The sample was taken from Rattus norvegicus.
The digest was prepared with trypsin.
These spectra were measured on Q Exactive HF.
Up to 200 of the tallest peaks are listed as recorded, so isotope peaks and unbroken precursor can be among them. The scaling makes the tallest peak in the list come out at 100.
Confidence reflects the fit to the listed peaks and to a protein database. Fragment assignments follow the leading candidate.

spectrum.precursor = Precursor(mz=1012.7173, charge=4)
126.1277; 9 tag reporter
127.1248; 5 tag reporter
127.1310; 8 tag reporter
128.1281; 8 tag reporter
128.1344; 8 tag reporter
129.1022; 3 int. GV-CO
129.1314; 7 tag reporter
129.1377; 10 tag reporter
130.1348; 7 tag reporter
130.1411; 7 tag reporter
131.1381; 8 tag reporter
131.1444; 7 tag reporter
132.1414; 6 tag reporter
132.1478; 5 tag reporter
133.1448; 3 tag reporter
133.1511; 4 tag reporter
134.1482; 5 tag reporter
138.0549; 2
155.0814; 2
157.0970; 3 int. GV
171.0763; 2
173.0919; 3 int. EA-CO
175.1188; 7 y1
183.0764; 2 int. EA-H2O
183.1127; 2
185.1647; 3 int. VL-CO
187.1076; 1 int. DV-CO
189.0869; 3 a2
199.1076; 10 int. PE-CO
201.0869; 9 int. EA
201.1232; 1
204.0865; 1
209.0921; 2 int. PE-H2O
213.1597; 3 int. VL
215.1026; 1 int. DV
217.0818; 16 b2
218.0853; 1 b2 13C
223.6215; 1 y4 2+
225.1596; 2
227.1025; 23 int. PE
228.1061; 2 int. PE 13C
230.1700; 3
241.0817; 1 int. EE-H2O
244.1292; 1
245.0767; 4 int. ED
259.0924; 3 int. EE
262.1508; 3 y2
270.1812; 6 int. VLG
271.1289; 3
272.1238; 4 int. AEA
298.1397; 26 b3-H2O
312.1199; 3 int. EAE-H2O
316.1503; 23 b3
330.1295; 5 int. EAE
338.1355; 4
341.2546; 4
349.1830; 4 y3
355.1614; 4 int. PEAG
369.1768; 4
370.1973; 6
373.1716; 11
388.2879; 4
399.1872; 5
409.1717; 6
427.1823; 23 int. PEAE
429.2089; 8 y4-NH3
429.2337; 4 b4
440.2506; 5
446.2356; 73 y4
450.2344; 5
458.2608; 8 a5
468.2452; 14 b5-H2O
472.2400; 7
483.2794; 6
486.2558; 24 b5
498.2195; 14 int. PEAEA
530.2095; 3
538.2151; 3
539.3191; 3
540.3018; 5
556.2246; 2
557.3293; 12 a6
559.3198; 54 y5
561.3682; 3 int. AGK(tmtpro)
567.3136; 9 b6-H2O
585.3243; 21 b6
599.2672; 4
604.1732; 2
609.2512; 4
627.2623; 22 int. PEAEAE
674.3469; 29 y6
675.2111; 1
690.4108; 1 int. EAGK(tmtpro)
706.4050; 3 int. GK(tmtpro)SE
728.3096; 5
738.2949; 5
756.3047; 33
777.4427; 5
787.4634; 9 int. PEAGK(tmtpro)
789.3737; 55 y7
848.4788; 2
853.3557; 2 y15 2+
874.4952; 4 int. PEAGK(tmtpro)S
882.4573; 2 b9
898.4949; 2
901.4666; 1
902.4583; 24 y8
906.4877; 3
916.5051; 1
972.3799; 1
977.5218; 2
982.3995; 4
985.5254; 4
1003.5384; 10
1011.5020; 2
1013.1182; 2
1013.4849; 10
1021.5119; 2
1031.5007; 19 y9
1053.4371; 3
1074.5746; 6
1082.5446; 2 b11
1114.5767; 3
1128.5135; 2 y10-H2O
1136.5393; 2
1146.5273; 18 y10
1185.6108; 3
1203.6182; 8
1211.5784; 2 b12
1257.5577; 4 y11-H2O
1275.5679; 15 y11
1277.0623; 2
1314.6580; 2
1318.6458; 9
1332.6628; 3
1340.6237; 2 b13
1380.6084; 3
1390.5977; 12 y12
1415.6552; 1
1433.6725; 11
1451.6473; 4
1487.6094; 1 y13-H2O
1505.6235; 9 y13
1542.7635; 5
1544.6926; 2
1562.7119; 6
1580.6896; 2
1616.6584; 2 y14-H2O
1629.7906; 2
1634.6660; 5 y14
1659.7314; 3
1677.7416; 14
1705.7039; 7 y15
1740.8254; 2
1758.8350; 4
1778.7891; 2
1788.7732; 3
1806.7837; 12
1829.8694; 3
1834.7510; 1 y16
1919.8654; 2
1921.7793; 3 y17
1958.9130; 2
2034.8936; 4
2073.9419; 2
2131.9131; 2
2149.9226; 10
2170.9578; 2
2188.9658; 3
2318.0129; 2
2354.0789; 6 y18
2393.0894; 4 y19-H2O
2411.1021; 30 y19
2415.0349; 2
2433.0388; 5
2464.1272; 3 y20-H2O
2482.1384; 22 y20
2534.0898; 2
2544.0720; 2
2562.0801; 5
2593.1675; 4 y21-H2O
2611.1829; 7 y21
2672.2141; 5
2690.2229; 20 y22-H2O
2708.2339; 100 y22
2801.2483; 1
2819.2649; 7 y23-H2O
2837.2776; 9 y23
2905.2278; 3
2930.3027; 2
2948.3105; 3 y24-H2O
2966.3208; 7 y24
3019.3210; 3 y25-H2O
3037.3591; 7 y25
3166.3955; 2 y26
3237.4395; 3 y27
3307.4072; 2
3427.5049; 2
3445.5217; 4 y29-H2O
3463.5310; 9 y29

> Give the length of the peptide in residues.
35 residues in total.

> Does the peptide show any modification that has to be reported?
Yes. Reportable: a TMTpro tag on K18.

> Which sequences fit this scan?
TDVLGVPEAEAEEPEAGK(tmtpro)SEAEDDEDEIDDLPSSR - confident

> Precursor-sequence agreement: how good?
That is an error of -0.3 ppm, since the calculated m/z is 1012.7176.

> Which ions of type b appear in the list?
b2, b3, b4, b5, b6, b9, b11, b12 and b13.

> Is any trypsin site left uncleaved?
Uncut after K18; total 1.

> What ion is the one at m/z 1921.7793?
The ion y17 gives the peak at m/z 1921.7793; it corresponds to the last 17 residues (SEAEDDEDEIDDLPSSR), charge 1+.